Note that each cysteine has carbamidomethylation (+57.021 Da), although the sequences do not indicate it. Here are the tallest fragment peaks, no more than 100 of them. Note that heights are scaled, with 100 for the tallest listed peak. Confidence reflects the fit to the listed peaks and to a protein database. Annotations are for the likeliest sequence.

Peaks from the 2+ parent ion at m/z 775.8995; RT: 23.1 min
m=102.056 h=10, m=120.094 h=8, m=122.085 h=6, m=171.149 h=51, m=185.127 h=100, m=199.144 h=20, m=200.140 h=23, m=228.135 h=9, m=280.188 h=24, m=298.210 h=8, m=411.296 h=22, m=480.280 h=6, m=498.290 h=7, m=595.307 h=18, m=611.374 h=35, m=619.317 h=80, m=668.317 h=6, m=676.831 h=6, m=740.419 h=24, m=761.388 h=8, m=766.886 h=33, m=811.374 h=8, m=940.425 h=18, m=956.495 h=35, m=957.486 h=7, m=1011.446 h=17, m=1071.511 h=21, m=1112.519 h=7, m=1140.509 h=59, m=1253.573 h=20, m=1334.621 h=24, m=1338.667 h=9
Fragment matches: y1 185.127, y2 298.210, y3 411.296, y5 611.374, y6 740.419, y8 956.495, y9 1071.511, y10^2+ 619.317, y11^2+ 676.831, b2 199.144, b4 480.280, b5 595.307, b7 811.374, b8 940.425, b9 1011.446, b10 1140.509, b11 1253.573, y11-18 1334.621, y11-17^2+ 668.317, a2 171.149, parent-18^2+ 766.886, imm(E) 102.056
Shortlist:
1. VVDR(+10)DSEEAEIIR(+10) [0.99]
Elemental formula: C51[13C]12H107N11[15N]8O25 | Theoretical neutral mass: 1549.7851 Da | Backbone bonds with an ion: 10 of 12 | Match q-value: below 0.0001 | Species: Homo sapiens | Measured neutral mass: 1549.784 Da | Stretches of unproven order: S6-E7

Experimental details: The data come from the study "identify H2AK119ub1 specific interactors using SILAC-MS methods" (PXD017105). The sample was prepared from Homo sapiens. The sample: strain: HEK293T; material: nuclear extract pull-down; extract: mononucleosome pull-down, in-gel digest; bait: H2AK119ub1 mononucleosome and unmodified H2A mononucleosome mixed. Digested with trypsin. MS instrument: Q Exactive | fragmentation: HCD.